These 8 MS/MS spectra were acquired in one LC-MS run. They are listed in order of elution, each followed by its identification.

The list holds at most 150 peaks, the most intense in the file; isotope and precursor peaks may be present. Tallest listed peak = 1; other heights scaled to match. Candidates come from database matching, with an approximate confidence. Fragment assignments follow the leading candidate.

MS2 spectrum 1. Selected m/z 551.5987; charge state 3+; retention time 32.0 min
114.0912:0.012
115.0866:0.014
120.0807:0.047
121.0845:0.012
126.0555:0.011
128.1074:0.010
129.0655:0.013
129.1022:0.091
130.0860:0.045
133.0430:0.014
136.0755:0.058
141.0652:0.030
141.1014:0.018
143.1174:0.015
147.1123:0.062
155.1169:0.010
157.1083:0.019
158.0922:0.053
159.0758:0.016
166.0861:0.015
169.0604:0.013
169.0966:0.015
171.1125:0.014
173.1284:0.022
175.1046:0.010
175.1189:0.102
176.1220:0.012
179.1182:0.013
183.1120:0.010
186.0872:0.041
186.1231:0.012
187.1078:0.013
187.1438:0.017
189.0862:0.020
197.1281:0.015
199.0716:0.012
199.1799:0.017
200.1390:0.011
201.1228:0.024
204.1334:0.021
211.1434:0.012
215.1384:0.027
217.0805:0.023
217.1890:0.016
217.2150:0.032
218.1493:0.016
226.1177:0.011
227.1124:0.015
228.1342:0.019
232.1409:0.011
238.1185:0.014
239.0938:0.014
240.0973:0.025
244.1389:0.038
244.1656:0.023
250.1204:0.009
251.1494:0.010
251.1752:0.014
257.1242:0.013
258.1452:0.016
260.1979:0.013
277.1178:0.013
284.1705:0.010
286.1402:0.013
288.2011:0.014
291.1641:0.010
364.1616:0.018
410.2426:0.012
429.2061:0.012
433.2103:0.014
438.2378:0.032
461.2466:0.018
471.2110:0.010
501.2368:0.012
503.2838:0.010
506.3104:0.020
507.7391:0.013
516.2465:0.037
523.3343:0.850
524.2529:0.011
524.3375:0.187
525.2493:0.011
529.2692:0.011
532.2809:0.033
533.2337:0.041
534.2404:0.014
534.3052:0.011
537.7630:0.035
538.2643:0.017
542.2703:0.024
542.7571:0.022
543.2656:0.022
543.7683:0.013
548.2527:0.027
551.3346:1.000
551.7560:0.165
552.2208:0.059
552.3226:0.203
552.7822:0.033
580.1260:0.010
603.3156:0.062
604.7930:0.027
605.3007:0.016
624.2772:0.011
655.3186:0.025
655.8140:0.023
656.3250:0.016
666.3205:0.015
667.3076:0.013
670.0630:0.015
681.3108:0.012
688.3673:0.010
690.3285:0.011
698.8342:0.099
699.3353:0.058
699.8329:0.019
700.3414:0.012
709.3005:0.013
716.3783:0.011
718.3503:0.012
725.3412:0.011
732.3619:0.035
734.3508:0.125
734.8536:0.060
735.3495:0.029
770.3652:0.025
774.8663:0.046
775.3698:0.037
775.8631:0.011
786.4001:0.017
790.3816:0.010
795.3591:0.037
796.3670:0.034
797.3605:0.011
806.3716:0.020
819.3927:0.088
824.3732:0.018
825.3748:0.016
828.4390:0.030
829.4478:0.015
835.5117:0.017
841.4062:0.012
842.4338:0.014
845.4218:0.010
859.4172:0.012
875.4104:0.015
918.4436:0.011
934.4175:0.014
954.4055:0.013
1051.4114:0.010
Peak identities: 175.1189 y1 +R; 709.3005 y5; 433.2103 y6(2+) +R; 548.2527 y8(2+) +TE; 604.7930 y9(2+) +L; 655.3186 y10(2+) +T; 698.8342 y11(2+) +S; 734.3508 y12(2+) +A; 186.0872 b2 +NA; 257.1242 b3 +A; 157.1083 y1-18; 725.3412 y12-18(2+); 169.0604 b2-17; 240.0973 b3-17; 770.3652 b8-18; 158.0922 a2; 133.0430 imm. C(cam); 136.0755 imm. Y; 176.1220 y1 M+1; 699.3353 y11(2+) M+1; 699.8329 y11(2+) M+2; 734.8536 y12(2+) M+1; 735.3495 y12(2+) M+2
What it could be:
- NAASTLTERPC(cam)YNR (prob. 0.99)
Monoisotopic mass: 1651.7737 Da | Residues whose order the peaks leave open: N1-A2, T7-E8, P10-N13

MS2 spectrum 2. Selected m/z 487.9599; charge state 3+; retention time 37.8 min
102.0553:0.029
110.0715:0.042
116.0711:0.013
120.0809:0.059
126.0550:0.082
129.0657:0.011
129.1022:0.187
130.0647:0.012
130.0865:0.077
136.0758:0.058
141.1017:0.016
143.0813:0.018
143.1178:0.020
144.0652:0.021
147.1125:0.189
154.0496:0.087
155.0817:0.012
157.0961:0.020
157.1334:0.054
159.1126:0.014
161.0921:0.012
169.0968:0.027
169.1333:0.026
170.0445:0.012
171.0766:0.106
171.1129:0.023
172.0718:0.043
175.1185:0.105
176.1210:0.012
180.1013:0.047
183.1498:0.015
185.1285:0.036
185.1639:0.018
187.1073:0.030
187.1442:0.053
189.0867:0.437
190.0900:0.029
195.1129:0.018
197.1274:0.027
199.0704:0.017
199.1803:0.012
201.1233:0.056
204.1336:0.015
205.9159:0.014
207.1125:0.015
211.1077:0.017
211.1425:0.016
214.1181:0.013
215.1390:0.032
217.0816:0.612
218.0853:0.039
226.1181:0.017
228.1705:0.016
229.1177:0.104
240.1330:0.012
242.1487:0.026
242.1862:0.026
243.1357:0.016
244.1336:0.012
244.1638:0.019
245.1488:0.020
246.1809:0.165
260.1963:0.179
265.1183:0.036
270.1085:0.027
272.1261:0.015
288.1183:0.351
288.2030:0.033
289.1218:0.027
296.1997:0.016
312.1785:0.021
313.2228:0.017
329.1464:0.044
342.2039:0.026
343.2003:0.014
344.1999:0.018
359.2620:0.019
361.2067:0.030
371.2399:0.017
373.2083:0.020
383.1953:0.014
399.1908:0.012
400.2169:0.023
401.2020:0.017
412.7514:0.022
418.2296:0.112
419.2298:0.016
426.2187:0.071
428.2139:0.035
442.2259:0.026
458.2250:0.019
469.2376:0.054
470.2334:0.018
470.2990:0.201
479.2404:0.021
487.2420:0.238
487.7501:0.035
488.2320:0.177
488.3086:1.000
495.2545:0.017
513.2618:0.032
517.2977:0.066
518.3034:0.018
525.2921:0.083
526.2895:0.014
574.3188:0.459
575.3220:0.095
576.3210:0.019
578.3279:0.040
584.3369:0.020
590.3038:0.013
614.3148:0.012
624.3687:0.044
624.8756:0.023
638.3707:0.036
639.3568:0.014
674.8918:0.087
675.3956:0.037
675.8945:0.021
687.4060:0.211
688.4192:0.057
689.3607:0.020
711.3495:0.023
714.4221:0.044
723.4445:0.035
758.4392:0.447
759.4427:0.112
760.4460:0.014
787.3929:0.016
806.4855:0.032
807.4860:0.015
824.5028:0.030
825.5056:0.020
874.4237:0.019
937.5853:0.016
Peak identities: 175.1185 y1 +R; 312.1785 y2 +H; 426.2187 y3 +N; 525.2921 y4 +V; 638.3707 y5 +L; 624.3687 y11(2+); 674.8918 y12(2+) +T; 215.1390 b2 +LT; 723.4445 b7; 824.5028 b8 +T; 412.7514 b8(2+); 937.5853 b9 +L; 361.2067 y6-18(2+); 197.1274 b2-18; 806.4855 b8-18; 187.1442 a2; 110.0715 imm. H; 176.1210 y1 M+1; 624.8756 y11(2+) M+1; 675.3956 y12(2+) M+1; 675.8945 y12(2+) M+2; 807.4860 b8-18 M+1; 825.5056 b8 M+1
What it could be:
- LTIRPAATLVNHR (prob. 0.90)
Monoisotopic mass: 1460.8576 Da | Residues whose order the peaks leave open: I3-A7
Probable second peptide in the scan: SEALGVGDVK/2 at m/z 487.76, with 147.1125 y1; 217.0816 b2; 246.1809 y2; 288.1183 b3; 401.2020 b4; 418.2296 y4; 458.2250 b5; 517.2977 y5; 574.3188 y6; 614.3148 b7; 687.4060 y7; 758.4392 y8

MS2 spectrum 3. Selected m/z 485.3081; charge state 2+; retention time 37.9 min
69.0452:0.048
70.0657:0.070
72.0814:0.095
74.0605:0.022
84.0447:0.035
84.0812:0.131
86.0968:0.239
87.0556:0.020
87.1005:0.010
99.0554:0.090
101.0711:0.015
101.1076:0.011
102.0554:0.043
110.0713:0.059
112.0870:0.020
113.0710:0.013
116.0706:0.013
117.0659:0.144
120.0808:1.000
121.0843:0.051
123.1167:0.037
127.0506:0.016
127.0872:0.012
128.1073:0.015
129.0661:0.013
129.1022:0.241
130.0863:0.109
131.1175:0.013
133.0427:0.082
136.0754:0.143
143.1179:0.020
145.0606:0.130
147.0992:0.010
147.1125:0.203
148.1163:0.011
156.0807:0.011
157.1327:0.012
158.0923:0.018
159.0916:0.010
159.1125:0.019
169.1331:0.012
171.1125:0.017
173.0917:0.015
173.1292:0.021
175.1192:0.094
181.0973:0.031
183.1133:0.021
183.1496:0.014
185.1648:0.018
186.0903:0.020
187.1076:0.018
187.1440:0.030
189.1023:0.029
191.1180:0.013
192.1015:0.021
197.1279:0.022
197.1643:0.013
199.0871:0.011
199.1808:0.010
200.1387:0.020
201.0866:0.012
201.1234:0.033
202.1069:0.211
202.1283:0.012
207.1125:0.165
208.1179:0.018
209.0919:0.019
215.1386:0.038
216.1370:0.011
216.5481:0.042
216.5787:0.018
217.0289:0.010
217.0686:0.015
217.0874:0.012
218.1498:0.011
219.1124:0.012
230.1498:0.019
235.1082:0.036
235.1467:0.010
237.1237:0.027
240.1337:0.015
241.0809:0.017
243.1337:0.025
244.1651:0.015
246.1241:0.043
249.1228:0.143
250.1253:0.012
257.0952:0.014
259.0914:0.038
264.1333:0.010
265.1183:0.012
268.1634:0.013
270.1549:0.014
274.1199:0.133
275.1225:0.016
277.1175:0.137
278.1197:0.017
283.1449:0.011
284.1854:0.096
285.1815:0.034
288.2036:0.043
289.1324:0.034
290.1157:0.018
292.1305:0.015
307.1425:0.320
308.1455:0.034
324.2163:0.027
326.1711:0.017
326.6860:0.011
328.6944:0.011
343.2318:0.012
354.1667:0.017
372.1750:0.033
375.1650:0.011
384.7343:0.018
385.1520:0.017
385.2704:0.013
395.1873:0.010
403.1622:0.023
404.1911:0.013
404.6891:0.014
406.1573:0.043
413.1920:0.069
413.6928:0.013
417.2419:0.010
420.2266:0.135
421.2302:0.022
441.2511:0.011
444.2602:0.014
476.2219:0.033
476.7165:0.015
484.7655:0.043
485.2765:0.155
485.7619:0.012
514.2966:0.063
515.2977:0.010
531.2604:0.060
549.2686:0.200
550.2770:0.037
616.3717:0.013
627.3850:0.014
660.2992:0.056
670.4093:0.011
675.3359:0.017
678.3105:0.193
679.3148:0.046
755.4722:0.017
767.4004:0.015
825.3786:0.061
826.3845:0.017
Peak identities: 175.1192 y1 +R; 288.2036 y2 +L; 417.2419 y3 +E; 514.2966 y4 +P; 627.3850 y5 +L; 755.4722 y6 +K; 215.1386 b2 +IT; 343.2318 b3 +K; 158.0923 y1-17; 197.1279 b2-18; 187.1440 a2; 70.0657 imm. P; 74.0605 imm. T; 84.0447 imm. E-18; 84.0812 imm. K-17; 86.0968 imm. L/I; 101.1076 imm. K; 102.0554 imm. E; 112.0870 imm. R-17; 87.1005 imm. L/I M+1; 515.2977 y4 M+1
What it could be:
- ITKLPELR (prob. 0.90)
Monoisotopic mass: 968.6019 Da | Residues whose order the peaks leave open: I1-T2

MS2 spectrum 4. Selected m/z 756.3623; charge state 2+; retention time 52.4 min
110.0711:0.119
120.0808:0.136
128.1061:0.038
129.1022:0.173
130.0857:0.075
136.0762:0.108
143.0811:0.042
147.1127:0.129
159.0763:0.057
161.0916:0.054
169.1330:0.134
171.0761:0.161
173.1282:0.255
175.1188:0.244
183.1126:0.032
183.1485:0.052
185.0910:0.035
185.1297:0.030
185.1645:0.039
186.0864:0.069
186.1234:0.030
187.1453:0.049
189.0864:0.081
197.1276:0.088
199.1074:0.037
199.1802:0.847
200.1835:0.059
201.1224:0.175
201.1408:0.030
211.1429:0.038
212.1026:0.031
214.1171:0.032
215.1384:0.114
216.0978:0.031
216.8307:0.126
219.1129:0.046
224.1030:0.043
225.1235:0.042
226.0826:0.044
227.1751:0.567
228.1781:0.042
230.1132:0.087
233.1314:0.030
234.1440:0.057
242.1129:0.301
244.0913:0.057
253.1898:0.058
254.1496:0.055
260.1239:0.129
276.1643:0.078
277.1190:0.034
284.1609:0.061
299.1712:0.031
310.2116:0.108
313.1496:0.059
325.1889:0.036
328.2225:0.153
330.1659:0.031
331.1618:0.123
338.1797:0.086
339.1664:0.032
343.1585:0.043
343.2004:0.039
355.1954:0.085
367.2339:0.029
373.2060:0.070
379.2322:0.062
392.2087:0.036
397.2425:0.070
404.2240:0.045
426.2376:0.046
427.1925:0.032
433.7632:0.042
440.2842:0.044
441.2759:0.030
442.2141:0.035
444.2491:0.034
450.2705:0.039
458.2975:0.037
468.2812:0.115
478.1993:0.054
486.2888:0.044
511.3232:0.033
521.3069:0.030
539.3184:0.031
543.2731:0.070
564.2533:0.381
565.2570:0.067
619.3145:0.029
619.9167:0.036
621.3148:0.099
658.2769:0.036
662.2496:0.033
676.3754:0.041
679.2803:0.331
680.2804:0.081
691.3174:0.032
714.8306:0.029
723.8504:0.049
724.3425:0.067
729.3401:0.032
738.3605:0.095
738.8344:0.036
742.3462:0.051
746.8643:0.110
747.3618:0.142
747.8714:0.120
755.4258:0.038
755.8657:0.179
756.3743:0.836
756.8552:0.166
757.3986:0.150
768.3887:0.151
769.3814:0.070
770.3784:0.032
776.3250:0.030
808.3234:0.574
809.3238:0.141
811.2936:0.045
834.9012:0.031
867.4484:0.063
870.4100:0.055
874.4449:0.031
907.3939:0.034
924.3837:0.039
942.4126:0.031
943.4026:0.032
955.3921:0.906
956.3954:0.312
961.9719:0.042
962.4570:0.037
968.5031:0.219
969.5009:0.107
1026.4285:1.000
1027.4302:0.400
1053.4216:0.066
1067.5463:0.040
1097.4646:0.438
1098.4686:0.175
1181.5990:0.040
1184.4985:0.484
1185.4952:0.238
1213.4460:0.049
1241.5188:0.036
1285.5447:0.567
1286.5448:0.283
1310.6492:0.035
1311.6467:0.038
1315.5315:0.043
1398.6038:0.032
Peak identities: 175.1188 y1 +R; 276.1643 y2 +T; 404.2240 y3 +Q; 564.2533 y4 +C(cam); 679.2803 y5 +D; 808.3234 y6 +E; 955.3921 y7 +F; 478.1993 y7(2+); 1026.4285 y8 +A; 1097.4646 y9 +A; 1184.4985 y10 +S; 1285.5447 y11 +T; 227.1751 b2 +LL; 328.2225 b3 +T; 486.2888 b5 +SA; 662.2496 y5-17; 310.2116 b3-18; 397.2425 b4-18; 468.2812 b5-18; 539.3184 b6-18; 199.1802 a2; 458.2975 a5; 747.3618 p-18(2+); 143.0811 int(AA); 159.0763 int(SA); 161.0916 int(TS-28); 171.0761 int(TS-18); 187.1453 int(LT-28); 189.0864 int(TS); 197.1276 int(LT-18); 212.1026 int(QT-18); 215.1384 int(LT); 219.1129 int(AF); 230.1132 int(QT); 242.1129 int(TSA-18); 260.1239 int(TSA); 277.1190 int(FE); 331.1618 int(TSAA); 373.2060 int(LTSA); 120.0808 imm. F; 200.1835 a2 M+1; 228.1781 b2 M+1; 565.2570 y4 M+1; 680.2804 y5 M+1; 809.3238 y6 M+1; 956.3954 y7 M+1; 1027.4302 y8 M+1; 1098.4686 y9 M+1; 1185.4952 y10 M+1; 1286.5448 y11 M+1
What it could be:
- LLTSAAFEDC(cam)QTR (prob. 0.99)
Monoisotopic mass: 1510.7086 Da | Residues whose order the peaks leave open: none

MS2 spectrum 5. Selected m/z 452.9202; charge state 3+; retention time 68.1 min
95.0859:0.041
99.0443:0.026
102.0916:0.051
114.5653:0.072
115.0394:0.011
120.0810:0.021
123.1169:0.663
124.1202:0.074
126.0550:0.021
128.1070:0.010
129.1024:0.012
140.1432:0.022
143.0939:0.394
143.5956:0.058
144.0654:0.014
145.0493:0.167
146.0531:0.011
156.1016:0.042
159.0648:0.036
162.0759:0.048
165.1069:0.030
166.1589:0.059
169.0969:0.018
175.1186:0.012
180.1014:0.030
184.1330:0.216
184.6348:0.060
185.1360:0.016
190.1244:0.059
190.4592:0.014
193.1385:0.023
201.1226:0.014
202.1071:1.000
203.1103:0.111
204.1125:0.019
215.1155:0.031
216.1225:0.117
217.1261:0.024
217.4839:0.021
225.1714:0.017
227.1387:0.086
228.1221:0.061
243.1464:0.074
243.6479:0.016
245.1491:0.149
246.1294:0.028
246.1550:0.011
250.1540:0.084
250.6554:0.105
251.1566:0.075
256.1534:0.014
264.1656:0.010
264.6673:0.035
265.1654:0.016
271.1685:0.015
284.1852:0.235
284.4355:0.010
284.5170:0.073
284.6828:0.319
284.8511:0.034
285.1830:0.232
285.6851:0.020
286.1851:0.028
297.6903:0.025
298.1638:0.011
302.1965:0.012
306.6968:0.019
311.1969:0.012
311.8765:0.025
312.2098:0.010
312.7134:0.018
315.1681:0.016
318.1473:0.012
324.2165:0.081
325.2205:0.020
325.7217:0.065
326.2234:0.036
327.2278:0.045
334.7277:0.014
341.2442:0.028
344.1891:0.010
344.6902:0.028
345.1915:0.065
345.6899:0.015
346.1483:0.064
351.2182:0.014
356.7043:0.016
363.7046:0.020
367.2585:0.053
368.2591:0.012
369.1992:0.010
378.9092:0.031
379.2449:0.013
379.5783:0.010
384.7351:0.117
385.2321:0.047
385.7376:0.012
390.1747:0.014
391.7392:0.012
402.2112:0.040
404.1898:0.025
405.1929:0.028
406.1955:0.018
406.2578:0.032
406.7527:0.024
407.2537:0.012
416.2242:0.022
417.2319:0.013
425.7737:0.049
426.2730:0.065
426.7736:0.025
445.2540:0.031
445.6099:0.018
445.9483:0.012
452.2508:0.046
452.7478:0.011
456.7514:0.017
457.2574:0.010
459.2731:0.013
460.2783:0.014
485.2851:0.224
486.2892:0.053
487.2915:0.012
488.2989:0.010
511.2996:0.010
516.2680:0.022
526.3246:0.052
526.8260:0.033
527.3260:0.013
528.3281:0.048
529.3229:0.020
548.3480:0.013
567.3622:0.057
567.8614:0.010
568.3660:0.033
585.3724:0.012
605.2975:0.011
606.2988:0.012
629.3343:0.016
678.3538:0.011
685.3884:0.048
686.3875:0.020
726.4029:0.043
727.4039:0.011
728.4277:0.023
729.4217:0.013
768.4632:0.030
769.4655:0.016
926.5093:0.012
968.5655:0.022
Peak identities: 175.1186 y1 +R; 369.1992 y3 +HG; 516.2680 y4 +F; 726.4029 y6 +PL; 363.7046 y6(2+); 926.5093 y8 +SL; 318.1473 b3 +IM(ox)G; 215.1155 y2-17; 511.2996 y9-18(2+); 120.0810 imm. F; 727.4039 y6 M+1
What it could be:
- IM(ox)GISLPLFHGR (prob. 0.90)
Monoisotopic mass: 1355.7384 Da | Residues whose order the peaks leave open: I1-G3, S5-L6, P7-L8, H10-G11

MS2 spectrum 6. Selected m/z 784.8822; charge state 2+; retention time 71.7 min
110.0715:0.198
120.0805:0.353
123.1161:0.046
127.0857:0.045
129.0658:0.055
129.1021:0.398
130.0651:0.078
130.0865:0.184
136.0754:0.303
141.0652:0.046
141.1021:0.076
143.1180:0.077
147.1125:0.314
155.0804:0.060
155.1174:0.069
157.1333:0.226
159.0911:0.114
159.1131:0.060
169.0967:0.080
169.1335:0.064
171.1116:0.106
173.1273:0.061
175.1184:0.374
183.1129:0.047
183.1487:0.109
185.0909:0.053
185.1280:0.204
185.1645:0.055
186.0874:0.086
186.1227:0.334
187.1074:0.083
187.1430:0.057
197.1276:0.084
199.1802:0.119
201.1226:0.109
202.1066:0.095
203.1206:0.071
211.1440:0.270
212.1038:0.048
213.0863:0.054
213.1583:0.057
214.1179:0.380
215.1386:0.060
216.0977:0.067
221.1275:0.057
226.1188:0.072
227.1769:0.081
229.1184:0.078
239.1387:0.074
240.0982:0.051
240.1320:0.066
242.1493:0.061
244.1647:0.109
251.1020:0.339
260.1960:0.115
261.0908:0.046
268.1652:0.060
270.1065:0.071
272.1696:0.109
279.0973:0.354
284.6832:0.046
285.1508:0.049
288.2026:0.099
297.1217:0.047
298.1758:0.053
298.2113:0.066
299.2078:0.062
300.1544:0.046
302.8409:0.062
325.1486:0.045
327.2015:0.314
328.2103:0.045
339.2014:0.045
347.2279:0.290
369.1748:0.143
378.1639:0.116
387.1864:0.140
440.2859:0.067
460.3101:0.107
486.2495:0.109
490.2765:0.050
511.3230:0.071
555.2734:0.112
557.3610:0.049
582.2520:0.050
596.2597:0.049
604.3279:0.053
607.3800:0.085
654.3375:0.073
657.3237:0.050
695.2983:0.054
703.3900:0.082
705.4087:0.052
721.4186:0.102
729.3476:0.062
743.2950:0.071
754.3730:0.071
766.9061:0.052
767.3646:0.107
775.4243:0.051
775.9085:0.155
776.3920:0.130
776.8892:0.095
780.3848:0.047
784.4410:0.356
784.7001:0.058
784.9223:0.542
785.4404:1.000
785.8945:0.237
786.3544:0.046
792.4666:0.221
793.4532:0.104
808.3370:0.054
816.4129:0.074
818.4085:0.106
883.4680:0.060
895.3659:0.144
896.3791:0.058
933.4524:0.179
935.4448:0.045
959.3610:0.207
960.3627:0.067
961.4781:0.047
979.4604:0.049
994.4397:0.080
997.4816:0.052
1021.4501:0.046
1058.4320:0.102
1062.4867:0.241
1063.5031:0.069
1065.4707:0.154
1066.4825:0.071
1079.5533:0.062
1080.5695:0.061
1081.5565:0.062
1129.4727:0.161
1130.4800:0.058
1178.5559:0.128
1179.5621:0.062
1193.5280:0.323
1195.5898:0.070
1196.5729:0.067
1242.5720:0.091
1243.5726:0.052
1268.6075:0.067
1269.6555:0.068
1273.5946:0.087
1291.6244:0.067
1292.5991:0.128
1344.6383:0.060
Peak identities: 175.1184 y1 +R; 743.2950 y5; 959.3610 y7 +SE; 1058.4320 y8 +V; 1129.4727 y9 +A; 214.1179 b2 +NV; 327.2015 b3 +L; 440.2859 b4 +L; 511.3230 b5 +A; 808.3370 y6-64; 895.3659 y7-64; 994.4397 y8-64; 1065.4707 y9-64; 1178.5559 y10-64; 186.1227 a2; 299.2078 a3; 298.2113 int(LLA); 387.1864 int(AVSE); 120.0805 imm. F; 960.3627 y7 M+1; 1066.4825 y9-64 M+1; 1130.4800 y9 M+1; 1179.5621 y10-64 M+1
What it could be:
- NVLLAVSENFM(ox)C(cam)R (prob. 0.99)
Monoisotopic mass: 1567.7487 Da | Residues whose order the peaks leave open: N1-V2, S7-E8, N9-C12

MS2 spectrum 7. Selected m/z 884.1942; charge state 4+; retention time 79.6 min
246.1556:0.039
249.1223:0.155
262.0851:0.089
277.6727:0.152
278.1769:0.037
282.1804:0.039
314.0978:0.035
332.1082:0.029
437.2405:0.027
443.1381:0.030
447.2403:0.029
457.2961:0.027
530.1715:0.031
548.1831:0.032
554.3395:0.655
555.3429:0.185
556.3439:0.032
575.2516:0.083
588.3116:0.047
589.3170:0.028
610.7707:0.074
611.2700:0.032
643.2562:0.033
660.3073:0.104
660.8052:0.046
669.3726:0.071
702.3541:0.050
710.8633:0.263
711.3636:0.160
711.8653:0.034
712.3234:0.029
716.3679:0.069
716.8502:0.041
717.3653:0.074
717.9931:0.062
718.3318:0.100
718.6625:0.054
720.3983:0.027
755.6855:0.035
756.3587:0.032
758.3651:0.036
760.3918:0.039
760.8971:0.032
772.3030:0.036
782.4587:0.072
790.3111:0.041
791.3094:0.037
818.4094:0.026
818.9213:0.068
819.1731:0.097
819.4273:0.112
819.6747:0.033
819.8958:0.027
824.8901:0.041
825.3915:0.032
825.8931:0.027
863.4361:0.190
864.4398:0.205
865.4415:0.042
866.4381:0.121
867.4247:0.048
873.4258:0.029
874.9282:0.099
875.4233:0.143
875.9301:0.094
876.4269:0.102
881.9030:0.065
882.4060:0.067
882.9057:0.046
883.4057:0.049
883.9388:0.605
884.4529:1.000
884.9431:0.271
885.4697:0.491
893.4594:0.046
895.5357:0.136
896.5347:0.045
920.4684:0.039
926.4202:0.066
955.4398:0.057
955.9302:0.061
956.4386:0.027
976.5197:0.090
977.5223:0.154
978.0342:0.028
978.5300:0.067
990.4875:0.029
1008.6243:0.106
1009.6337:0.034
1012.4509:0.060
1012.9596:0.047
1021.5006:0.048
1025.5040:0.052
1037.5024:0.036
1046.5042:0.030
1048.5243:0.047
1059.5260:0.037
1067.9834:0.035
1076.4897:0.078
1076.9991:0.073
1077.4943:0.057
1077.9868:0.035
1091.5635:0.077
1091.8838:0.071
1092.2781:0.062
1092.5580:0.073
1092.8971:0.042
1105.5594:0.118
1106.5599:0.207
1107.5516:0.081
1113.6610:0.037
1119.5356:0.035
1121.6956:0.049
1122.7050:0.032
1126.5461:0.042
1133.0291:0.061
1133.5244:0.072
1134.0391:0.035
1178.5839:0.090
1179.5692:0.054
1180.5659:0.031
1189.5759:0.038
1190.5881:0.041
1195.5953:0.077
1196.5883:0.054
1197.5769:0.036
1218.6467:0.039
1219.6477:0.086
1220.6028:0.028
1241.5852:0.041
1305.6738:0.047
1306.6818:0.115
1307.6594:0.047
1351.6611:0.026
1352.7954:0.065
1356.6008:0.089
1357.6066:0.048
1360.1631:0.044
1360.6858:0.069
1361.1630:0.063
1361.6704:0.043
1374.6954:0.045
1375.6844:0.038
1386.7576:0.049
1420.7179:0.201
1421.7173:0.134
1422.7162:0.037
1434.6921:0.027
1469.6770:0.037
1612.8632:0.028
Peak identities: 457.2961 y4; 554.3395 y5 +P; 277.6727 y5(2+); 669.3726 y6 +D; 782.4587 y7 +L; 895.5357 y8 +L; 1008.6243 y9 +L; 1121.6956 y10 +L; 977.5223 y17(2+); 893.4594 y23(3+); 1091.5635 y29(3+); 818.9213 y29(4+); 262.0851 b2 +C(cam)T; 955.4398 b17(2+); 1012.4509 b18(2+) +N; 1374.6954 y24-17(2+); 1178.5839 p(3+); 437.2405 int(PPIE); 278.1769 y5(2+) M+1; 555.3429 y5 M+1; 556.3439 y5 M+2; 819.1731 y29(4+) M+1; 819.4273 y29(4+) M+2; 819.6747 y29(4+) M+3; 896.5347 y8 M+1; 1009.6337 y9 M+1; 1012.9596 b18(2+) M+1; 1122.7050 y10 M+1
What it could be:
- C(cam)TPPIEASQC(cam)HEAVLTDNFNQLLLLDPPGKR (prob. 0.90)
Monoisotopic mass: 3532.7443 Da | Residues whose order the peaks leave open: C1-T2, P3-S8, Q9-V14, L15-D17, F19-Q21, P28-R31
Probable second peptide in the scan: DDTESLEIFQNEVAR/2 at m/z 883.41, with 246.1556 y2; 332.1082 b3; 548.1831 b5; 588.3116 y5; 716.3679 y6; 790.3111 b7; 863.4361 y7; 976.5197 y8; 1105.5594 y9; 1218.6467 y10; 1305.6738 y11

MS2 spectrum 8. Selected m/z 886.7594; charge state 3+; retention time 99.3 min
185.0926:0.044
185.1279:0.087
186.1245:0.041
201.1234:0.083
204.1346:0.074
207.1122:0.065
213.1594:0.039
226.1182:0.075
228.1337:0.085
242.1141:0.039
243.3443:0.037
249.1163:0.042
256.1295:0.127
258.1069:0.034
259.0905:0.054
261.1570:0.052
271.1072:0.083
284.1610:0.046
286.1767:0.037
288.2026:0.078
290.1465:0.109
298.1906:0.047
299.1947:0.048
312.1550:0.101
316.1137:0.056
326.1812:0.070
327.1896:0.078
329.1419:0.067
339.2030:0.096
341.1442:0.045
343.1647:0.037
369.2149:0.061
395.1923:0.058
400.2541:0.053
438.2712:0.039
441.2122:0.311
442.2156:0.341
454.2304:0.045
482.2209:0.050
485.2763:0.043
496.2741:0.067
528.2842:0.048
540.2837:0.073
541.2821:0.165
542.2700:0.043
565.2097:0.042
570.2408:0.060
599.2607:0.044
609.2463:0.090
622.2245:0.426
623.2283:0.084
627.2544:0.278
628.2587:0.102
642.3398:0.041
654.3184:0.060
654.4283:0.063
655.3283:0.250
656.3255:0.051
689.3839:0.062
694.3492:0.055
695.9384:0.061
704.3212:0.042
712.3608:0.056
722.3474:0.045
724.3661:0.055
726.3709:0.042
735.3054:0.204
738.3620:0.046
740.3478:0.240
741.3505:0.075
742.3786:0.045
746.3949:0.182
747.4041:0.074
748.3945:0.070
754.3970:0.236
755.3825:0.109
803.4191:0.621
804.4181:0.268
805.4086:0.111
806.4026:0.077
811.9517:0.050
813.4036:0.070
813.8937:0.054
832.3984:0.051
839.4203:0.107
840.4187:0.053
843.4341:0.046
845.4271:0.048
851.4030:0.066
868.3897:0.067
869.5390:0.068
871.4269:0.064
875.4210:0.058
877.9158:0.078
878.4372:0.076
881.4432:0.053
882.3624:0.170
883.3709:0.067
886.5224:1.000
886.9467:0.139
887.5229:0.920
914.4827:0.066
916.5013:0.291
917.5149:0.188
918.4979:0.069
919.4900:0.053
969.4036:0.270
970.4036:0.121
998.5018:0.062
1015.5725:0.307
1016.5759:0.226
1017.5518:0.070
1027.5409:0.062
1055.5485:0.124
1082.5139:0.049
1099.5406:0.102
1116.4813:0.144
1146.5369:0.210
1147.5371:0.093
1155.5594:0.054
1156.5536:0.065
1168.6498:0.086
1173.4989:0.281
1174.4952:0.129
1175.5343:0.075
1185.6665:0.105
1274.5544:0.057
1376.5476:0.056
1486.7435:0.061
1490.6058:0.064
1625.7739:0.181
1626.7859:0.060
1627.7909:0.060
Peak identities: 290.1465 y2 +DR; 565.2097 y4 +C(cam)D; 622.2245 y5 +G; 735.3054 y6 +L; 882.3624 y7 +F; 969.4036 y8 +S; 1116.4813 y9 +F; 1173.4989 y10 +G; 1274.5544 y11 +T; 1490.6058 y13 +DT; 185.1279 b2 +AI; 286.1767 b3 +T; 1055.5485 b9; 528.2842 b9(2+); 1168.6498 b10 +L; 642.3398 b11(2+) +D; 845.4271 b15(2+); 623.2283 y5 M+1; 883.3709 y7 M+1; 970.4036 y8 M+1; 1174.4952 y10 M+1
What it could be:
- AITPLHQFFLDTTGFSFLGC(cam)DDR (prob. 0.99)
Monoisotopic mass: 2657.2584 Da | Residues whose order the peaks leave open: A1-I2, P4-F9, C20-D21, D22-R23

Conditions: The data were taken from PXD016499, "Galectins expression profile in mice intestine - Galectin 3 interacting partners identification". Sample from Mus musculus. The study asks whether glycolipid- and galectin-driven (GL-Lect) endocytosis operates in mouse intestinal enterocytes. Galectins in jejunum enterocyte lysates were enriched with lactose beads and identified by MS. His-tagged galectin-3 bound to jejunum (versus PBS alone) was pulled down with Ni-NTA to identify its binding partners. Sample conditions: strain: C57BL/6; material: jejunum enterocytes. Proteins were proteolysed with trypsin. These are HCD spectra.